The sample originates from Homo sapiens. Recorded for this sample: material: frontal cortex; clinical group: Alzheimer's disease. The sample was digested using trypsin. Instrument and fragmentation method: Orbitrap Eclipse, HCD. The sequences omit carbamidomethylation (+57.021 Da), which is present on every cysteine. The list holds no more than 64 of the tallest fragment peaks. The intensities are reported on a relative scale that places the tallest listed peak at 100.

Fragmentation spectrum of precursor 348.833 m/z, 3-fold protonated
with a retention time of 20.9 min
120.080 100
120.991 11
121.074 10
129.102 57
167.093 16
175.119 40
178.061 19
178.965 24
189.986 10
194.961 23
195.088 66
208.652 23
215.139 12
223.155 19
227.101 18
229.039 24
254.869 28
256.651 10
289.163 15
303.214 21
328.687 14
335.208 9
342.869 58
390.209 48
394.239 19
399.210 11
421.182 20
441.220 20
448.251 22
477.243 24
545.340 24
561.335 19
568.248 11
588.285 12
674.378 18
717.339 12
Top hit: GHPEFSTNR
Certainty: 99%
Modified residues: none; Formula: C44H65N15O15; Share of listed intensity explained: 38%; Backbone bonds with an ion: 6 of 8; Organism: Homo sapiens; Neutral mass: 1043.477 Da
Peak labels:
175.119: y1
289.163: y2
390.209: y3
477.243: y4
195.088: b2
421.182: b4
568.248: b5
167.093: a2
120.080: immonium F